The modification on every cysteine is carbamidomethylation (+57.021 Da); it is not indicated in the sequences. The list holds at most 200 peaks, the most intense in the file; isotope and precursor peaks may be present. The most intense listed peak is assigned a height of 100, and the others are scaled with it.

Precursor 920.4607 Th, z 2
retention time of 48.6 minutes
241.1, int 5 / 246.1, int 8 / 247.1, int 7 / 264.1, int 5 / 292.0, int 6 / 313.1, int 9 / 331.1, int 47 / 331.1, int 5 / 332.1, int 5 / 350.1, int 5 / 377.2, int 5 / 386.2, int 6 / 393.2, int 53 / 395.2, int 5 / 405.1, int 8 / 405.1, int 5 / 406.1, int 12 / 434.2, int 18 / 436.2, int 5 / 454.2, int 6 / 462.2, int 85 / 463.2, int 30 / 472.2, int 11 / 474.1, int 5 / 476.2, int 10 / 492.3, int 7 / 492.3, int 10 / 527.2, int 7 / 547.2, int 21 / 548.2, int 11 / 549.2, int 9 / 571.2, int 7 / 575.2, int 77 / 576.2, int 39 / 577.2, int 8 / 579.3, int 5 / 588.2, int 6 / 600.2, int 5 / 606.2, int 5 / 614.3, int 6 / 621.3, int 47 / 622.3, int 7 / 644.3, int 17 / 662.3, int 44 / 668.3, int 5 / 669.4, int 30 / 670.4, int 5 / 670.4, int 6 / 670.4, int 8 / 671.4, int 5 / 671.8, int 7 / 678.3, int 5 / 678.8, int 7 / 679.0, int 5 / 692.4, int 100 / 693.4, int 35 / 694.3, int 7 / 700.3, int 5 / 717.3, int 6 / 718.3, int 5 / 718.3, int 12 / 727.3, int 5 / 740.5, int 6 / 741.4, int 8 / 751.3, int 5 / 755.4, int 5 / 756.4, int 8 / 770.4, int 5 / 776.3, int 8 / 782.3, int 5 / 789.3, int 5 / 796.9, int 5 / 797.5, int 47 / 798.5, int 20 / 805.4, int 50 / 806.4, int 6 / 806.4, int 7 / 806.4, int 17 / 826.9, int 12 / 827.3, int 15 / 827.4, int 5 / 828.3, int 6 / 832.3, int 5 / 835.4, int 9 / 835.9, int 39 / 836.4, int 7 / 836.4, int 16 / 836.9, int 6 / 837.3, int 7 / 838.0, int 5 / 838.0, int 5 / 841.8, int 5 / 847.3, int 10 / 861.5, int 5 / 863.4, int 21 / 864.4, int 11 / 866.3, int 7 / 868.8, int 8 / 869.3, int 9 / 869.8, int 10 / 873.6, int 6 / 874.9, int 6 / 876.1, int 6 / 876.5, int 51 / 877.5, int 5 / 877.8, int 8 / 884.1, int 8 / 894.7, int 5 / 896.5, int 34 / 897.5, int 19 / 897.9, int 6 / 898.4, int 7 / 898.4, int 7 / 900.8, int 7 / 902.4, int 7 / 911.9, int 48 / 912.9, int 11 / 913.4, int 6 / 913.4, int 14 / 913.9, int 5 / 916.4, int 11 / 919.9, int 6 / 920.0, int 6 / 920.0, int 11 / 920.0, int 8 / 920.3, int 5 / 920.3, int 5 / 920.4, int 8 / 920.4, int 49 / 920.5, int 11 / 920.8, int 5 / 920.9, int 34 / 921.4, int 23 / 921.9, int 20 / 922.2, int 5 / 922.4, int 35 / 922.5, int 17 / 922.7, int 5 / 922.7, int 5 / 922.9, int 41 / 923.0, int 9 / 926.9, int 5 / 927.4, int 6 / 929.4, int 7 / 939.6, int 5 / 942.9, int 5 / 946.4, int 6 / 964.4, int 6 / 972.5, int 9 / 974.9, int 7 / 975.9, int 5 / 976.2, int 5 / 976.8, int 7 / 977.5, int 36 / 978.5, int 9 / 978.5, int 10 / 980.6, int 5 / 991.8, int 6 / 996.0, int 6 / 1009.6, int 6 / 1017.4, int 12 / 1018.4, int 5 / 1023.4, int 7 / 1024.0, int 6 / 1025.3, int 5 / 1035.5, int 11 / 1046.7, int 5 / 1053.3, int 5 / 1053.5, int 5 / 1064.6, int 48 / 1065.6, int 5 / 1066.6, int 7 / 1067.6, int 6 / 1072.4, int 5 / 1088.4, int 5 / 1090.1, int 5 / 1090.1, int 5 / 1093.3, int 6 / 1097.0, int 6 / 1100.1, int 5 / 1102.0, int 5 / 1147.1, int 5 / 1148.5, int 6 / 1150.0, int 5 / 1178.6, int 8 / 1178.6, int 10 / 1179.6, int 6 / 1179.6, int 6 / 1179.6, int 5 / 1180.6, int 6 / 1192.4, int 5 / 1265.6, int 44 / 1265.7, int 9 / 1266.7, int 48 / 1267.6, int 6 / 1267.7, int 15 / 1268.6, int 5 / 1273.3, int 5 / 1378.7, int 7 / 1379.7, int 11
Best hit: AVCMISNSTAIAEVFAR (99%)
Modifications: only the fixed ones | Theoretical neutral mass: 1838.9019 Da | Precursor error: +2.7 ppm | Explained intensity: 42% | Bonds covered: 14 of 16 | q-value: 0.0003
Peak labels: y2 246.1, b3-18 313.1, b3 331.1, y3 393.2, a4 434.2, b4 462.2, b4 isotope 463.2, y4 492.3, a5 547.2, b5 575.2, b5 isotope 576.2, y5 621.3, y5 isotope 622.3, b6-18 644.3, b6 662.3, y6 692.4, y6 isotope 693.4, b7 776.3, y7 805.4, y7 isotope 806.4, y15^2+ 835.9, b8 863.4, b8 isotope 864.4, y8 876.5, y8 isotope 877.5, b9-18 946.4, b9 964.4, y9 977.5, y9 isotope 978.5, b10-18 1017.4, b10 1035.5, y10 1064.6, y10 isotope 1065.6, b11 1148.5, y11 1178.6, y11 isotope 1179.6, y12 1265.6, y13 1378.7

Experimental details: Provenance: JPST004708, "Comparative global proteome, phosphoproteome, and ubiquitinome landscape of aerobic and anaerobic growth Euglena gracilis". Organism(s): Euglena gracilis. The sample: strain: NIES-48; material: cells; treatment: anaerobic (sealed, dark, no shaking, 2 days); medium: nitrogen-free modified Cramer-Myers medium pH 3.5; extract: K-epsilon-GG ubiquitin remnant peptide enrichment; method: timsTOF HT, 60 min gradient, DDA. Digestion enzyme: trypsin. Fragment masses are of low resolution, good to about 0.5 m/z.